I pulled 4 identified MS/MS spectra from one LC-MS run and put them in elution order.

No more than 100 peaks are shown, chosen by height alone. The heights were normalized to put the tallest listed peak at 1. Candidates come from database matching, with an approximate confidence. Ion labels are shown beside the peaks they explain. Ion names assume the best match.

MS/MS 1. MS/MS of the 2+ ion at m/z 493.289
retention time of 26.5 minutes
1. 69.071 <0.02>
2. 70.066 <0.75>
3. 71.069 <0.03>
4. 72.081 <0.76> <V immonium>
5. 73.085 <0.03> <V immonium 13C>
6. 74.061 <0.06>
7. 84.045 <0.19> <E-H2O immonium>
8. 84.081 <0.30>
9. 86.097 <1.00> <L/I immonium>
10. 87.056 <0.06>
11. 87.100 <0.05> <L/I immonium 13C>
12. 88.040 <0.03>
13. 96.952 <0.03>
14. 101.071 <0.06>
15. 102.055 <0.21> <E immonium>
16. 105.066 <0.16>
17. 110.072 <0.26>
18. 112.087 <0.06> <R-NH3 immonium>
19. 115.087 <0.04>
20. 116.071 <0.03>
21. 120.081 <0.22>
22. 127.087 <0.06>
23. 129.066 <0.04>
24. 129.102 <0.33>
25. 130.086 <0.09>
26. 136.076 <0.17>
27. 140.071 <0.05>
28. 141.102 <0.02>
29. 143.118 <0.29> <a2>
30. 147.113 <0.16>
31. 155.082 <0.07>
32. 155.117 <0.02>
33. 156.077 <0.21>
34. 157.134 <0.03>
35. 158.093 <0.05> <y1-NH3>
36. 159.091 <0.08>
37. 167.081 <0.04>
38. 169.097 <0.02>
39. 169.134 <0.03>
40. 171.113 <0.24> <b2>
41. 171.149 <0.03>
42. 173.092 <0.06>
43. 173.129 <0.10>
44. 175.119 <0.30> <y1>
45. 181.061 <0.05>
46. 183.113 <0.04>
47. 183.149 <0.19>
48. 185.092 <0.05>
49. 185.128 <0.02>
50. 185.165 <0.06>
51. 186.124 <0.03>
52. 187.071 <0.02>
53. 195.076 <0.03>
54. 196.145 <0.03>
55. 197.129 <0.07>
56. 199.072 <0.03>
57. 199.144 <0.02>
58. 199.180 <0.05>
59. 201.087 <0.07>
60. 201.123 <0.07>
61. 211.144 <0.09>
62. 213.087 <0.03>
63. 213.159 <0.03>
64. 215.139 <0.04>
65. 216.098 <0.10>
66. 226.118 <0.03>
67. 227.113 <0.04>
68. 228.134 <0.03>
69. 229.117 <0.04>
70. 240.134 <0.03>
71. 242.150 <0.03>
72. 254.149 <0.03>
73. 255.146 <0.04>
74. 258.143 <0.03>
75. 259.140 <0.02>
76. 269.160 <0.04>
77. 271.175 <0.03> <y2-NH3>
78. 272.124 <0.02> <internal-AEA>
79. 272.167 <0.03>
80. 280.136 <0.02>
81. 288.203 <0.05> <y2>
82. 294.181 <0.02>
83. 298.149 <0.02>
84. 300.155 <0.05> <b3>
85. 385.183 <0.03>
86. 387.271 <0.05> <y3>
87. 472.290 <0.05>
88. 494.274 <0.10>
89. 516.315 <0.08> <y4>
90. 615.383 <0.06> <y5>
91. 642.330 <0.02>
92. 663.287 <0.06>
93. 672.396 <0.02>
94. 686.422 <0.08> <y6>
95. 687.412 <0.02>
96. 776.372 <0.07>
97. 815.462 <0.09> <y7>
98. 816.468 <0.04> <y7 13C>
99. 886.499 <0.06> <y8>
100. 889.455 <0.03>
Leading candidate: VAEAVEVLR
Confidence in the match: 0.99
Close rivals: none
Modifications: none
Elemental formula: C43H76N12O14
Backbone bonds with an ion: 8 of 8
Residues the ladder does not order: none

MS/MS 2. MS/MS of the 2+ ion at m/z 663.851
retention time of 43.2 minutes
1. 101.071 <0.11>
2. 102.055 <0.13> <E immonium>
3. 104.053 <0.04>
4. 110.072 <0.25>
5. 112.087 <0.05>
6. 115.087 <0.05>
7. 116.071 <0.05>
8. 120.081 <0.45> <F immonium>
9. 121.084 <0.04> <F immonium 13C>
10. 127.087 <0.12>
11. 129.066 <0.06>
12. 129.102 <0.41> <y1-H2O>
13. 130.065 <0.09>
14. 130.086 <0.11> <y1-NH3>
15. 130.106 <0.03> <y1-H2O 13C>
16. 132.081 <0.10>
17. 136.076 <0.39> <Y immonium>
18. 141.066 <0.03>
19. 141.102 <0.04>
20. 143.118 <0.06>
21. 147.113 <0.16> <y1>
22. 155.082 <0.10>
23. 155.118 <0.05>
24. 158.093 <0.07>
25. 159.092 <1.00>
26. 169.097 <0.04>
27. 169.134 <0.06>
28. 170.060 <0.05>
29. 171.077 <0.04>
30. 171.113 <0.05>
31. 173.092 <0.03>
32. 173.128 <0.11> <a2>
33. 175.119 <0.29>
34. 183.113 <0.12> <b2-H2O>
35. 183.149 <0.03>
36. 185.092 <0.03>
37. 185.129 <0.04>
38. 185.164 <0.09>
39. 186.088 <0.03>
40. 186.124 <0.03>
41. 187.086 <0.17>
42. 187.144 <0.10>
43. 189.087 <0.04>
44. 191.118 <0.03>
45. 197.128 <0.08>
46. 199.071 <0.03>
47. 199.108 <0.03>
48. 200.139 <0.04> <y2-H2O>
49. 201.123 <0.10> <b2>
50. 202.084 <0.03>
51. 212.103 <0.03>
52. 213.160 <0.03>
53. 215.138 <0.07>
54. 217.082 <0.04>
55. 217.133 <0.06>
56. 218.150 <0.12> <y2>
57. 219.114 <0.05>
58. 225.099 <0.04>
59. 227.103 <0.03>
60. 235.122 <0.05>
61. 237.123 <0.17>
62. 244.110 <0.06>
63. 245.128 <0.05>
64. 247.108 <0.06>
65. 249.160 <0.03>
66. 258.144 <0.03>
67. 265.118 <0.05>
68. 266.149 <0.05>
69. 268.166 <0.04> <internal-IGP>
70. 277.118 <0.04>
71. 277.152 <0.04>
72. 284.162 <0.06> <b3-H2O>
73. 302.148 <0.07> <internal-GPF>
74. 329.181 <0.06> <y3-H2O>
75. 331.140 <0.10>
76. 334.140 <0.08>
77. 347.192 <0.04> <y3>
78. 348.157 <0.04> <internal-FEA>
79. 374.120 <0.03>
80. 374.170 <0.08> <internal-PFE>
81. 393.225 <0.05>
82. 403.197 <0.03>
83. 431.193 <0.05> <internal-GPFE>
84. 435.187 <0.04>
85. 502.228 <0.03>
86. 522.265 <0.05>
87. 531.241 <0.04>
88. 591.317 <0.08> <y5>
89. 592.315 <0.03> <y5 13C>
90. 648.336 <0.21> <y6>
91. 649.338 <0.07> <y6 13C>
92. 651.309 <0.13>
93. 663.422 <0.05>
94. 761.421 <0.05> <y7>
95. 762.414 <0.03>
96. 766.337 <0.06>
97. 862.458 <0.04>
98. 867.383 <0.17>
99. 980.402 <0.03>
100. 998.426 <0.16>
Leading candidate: ISTYTIGPFEAK
Confidence in the match: 0.99
Close rivals: none
Modifications: none
Elemental formula: C62H95N13O19
Backbone bonds with an ion: 7 of 11
Residues the ladder does not order: I1-S2, T3-T5, P8-F9
Probable second peptide in the scan: SGWMTDEEFAR (2+, m/z 664.78): y1 175.12, b3 331.14, y3 393.23, y4 522.27, y5 651.31, y6 766.34, y7 867.38, y8 998.43

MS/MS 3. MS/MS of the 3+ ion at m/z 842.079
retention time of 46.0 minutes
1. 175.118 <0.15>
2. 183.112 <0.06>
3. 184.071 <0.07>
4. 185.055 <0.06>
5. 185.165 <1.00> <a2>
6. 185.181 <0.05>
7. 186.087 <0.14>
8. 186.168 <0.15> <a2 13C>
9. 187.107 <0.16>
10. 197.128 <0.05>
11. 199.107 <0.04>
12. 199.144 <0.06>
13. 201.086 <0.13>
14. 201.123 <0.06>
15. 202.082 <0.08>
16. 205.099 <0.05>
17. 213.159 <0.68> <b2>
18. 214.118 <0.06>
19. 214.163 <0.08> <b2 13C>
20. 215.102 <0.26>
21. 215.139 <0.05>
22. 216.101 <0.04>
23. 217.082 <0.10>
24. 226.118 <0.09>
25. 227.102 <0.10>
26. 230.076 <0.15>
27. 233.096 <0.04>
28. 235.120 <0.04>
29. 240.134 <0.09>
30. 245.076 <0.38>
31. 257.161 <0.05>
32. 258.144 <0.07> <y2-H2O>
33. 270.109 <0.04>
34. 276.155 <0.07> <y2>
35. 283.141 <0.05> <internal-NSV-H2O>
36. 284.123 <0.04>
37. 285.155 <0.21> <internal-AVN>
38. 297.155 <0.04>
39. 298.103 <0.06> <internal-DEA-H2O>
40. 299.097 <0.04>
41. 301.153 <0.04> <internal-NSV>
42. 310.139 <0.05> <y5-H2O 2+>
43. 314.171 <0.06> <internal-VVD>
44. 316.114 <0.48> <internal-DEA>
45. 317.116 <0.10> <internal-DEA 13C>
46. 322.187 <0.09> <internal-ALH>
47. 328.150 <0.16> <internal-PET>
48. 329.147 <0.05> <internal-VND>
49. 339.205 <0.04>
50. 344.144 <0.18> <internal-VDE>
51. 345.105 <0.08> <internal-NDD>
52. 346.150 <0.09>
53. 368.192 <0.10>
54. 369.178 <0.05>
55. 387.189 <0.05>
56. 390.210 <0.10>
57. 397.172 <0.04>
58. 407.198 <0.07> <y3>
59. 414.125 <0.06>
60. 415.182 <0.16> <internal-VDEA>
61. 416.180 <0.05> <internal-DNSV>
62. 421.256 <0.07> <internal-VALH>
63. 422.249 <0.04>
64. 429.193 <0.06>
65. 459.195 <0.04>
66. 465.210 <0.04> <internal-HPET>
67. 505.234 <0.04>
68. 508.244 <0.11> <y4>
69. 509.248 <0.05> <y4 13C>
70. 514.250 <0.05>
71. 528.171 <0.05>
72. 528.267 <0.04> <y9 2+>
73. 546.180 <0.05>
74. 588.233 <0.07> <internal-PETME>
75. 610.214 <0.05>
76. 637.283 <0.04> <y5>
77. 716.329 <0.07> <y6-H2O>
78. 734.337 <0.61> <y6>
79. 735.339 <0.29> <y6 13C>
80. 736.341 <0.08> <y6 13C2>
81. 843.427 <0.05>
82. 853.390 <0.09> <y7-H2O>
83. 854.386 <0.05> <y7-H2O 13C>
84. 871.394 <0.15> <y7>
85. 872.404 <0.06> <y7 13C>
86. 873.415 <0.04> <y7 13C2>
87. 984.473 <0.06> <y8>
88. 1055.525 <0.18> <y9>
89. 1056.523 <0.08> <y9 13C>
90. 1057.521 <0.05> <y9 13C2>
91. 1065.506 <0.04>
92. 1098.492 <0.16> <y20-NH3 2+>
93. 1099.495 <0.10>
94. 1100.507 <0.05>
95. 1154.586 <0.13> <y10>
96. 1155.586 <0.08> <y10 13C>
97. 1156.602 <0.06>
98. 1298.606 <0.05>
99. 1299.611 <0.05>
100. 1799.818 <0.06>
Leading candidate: LVVDEAVNDDNSVVALHPETMEK
Confidence in the match: 0.99
Close rivals: none
Modifications: none
Elemental formula: C107H174N28O40S
Backbone bonds with an ion: 10 of 22
Residues the ladder does not order: L1-V2, V3-V13, E22-K23

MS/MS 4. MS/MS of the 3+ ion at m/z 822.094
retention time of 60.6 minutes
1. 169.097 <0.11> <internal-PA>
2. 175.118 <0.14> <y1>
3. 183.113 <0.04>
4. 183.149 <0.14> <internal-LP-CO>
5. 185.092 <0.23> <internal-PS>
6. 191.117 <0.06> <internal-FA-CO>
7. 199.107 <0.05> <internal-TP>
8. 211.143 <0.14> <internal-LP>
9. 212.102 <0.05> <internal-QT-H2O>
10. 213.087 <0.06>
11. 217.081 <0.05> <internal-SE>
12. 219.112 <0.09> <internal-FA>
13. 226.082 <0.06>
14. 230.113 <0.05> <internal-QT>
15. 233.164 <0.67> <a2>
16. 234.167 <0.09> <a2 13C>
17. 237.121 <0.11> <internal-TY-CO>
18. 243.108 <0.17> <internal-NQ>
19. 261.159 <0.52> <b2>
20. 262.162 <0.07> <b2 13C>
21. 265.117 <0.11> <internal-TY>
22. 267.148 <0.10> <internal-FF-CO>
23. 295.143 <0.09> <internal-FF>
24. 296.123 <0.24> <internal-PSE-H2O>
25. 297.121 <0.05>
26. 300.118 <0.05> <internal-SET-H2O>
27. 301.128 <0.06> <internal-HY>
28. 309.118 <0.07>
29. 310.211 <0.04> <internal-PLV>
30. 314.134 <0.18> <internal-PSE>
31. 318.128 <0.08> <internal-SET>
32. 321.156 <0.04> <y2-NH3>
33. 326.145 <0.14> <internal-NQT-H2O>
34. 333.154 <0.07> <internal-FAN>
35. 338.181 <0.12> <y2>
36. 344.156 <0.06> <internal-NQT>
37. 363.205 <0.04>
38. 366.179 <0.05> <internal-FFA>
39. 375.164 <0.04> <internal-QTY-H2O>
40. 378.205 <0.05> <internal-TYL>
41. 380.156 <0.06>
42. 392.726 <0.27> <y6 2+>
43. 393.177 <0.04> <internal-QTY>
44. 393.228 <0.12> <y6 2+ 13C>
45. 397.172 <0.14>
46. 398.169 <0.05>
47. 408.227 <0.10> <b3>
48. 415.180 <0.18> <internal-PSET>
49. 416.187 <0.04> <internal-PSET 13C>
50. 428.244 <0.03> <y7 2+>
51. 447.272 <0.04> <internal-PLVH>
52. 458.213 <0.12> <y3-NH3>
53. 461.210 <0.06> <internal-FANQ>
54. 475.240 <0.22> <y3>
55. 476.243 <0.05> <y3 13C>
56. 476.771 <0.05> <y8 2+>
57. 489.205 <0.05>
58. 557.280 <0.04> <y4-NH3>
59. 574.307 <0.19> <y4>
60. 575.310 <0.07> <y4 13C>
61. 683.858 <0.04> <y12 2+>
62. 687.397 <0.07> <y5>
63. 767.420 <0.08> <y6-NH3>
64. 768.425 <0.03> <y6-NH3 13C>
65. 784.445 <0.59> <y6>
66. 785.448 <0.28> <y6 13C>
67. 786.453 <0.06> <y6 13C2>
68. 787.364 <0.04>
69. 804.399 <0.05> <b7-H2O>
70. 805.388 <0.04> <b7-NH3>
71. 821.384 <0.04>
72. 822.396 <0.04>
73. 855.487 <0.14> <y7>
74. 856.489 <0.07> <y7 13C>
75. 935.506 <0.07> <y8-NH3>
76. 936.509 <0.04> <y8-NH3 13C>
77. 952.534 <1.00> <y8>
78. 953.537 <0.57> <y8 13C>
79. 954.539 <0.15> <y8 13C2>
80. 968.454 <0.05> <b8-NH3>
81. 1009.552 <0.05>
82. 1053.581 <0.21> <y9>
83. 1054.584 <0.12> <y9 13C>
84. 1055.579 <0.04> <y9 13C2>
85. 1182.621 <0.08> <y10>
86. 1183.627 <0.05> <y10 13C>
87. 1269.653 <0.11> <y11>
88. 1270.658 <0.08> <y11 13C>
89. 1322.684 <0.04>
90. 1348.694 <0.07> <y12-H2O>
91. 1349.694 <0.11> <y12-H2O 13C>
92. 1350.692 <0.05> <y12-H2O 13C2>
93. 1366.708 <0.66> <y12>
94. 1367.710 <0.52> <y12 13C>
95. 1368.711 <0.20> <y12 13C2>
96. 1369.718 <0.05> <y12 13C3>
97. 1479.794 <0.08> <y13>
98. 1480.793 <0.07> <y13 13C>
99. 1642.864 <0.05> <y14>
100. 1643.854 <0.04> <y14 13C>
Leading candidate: IFFANQTYLPSETPAPLVHYR
Confidence in the match: 0.99
Close rivals: none
Modifications: none
Elemental formula: C117H170N28O31
Backbone bonds with an ion: 16 of 20
Residues the ladder does not order: I1-F2, A4-T7

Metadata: Digestion: trypsin. Peptides were fragmented with HCD.